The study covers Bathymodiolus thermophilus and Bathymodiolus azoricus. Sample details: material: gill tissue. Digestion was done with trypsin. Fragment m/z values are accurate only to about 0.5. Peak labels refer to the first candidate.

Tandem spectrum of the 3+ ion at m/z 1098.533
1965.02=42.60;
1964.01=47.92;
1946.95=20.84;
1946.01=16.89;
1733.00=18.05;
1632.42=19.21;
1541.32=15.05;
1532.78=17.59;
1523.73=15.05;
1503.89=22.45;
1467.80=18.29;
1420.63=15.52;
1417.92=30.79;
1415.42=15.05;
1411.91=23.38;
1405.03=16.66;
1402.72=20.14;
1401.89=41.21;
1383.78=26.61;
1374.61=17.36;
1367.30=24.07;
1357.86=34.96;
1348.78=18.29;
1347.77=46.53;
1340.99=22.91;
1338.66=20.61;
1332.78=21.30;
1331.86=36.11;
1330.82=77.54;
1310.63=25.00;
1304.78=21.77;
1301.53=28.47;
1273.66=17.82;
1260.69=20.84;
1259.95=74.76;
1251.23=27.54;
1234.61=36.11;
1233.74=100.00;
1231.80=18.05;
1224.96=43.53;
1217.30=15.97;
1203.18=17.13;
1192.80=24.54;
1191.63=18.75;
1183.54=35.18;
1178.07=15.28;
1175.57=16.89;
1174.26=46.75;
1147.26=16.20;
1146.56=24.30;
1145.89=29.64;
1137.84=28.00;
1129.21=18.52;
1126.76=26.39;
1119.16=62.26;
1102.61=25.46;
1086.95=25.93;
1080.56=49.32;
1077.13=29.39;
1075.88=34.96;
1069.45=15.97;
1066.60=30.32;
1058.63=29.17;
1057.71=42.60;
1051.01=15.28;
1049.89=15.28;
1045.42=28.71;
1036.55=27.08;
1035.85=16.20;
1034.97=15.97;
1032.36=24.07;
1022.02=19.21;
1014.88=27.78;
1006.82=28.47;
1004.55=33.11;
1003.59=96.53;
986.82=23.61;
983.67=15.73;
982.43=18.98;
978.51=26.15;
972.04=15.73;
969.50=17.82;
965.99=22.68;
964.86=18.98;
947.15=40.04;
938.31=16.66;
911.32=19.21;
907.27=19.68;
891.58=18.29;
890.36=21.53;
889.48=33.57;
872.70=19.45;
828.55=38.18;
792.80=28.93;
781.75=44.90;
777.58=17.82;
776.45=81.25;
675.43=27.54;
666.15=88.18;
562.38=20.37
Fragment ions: 562.38 -> y6, 666.15 -> y13(2+), 675.43 -> y7, 776.45 -> y8, 777.58 -> y8 13C, 781.75 -> y16(2+), 828.55 -> b8, 889.48 -> y9 or y18(2+), 947.15 -> y19(2+), 1003.59 -> y10, 1004.55 -> y10 13C, 1032.36 -> y21(2+), 1057.71 -> b11, 1058.63 -> b11 13C, 1075.88 -> y22(2+), 1102.61 -> y11, 1119.16 -> y23(2+), 1126.76 -> b12-H2O, 1183.54 -> y25(2+), 1203.18 -> b25(2+), 1231.80 -> b13, 1233.74 -> y12, 1234.61 -> y12 13C, 1259.95 -> b26(2+), 1260.69 -> a14, 1330.82 -> y13, 1331.86 -> y13 13C, 1357.86 -> b28-H2O(2+), 1383.78 -> b15-H2O, 1401.89 -> b15, 1402.72 -> b15 13C, 1411.91 -> y29(2+), 1415.42 -> b29-H2O(2+), 1417.92 -> y14, 1467.80 -> b30(2+), 1541.32 -> y32(2+), 1733.00 -> b18, 1946.01 -> b21-H2O, 1946.95 -> b21-H2O 13C, 1964.01 -> b21, 1965.02 -> b21 13C
First choice: VITTGENITGASSGIDSESGSPMVNITLDSAGGR [secure]
Mods: none | Theoretical neutral mass: 3292.5729 Da | Share of listed intensity explained: 54% | Stretches of unproven order: V1-I2, T3-G5, E6-I8, G10-A11, G14-I15, D16-E18, S19-G20, D29-S30, A31-R34